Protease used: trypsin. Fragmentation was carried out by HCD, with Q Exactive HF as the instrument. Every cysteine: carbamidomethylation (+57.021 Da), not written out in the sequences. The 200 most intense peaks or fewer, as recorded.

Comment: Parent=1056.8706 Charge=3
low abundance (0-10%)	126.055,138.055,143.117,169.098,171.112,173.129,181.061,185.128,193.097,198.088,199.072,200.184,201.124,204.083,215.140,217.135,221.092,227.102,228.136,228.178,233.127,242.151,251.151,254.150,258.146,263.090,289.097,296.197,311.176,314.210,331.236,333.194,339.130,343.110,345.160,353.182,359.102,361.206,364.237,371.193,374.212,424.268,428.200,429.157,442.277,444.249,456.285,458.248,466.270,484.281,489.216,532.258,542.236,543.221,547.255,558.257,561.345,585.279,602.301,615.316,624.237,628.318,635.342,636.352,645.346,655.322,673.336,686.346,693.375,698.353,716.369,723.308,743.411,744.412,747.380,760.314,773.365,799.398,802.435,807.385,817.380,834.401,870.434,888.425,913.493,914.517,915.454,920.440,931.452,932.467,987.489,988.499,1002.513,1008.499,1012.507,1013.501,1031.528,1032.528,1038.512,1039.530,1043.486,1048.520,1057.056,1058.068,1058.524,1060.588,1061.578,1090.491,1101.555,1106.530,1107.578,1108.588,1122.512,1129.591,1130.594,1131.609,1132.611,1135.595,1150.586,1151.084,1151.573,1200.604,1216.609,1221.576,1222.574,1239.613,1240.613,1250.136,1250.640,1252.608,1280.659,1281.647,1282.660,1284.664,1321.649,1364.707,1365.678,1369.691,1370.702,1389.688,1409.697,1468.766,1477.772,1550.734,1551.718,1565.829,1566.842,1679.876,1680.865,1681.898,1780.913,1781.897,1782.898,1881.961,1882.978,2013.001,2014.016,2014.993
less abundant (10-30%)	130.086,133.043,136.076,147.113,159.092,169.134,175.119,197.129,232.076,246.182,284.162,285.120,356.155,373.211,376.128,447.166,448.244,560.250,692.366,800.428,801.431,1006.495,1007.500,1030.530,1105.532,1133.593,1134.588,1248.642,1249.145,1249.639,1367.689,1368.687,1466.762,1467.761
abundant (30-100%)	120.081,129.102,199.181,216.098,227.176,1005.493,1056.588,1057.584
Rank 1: LISQCAPVSSIMTTNVVSFKPTDMISDVK
P(correct): 0.99
Precursor mass error: -0.5 ppm
Backbone bonds with an ion: 21 of 28
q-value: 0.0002
Observed mass: 3167.590 Da
Ions assigned: F immonium = 120.081 | y1-H2O = 129.102 | y1-NH3 = 130.086 | C(cam) immonium = 133.043 | y1 = 147.113 | a2 = 199.181 | a2 iso1 = 200.184 | b2 = 227.176 | b2 iso1 = 228.178 | y2 = 246.182 | int PVS = 284.162 | b3-H2O = 296.197 | b3 = 314.210 | y3 = 361.206 | int PVSS = 371.193 | int SQC = 376.128 | int CAPV = 428.200 | int SQCA = 447.166 | y4 = 448.244 | int PVSSI = 484.281 | int ISQC = 489.216 | int PTDMI = 558.257 | b5-NH3 = 585.279 | b5 = 602.301 | int PVSSIM = 615.316 | b6-H2O = 655.322 | b6 = 673.336 | y6 = 692.366 | y6 iso1 = 693.375 | y7 = 807.385 | y9-H2O = 987.489 | y9-H2O iso1 = 988.499 | y9 = 1005.493 | y9 iso1 = 1006.495 | y9 iso2 = 1007.500 | y9 iso3 = 1008.499 | y10 = 1133.593 | y10 iso1 = 1134.588 | y10 iso2 = 1135.595 | y21^2 = 1150.586 | y21^2 iso1 = 1151.084 | y23^2 = 1248.642 | y23^2 iso1 = 1249.145 | y23^2 iso2 = 1249.639 | y23^2 iso3 = 1250.136 | y11 = 1280.659 | y12 = 1367.689 | y12 iso1 = 1368.687 | y12 iso2 = 1369.691 | y12 iso3 = 1370.702 | y13 = 1466.762 | y13 iso1 = 1467.761 | y13 iso2 = 1468.766 | y14 = 1565.829 | y14 iso1 = 1566.842 | y15 = 1679.876 | y15 iso1 = 1680.865 | y16 = 1780.913 | y17 = 1881.961 | y17 iso1 = 1882.978 | y18 = 2013.001 | y18 iso1 = 2014.016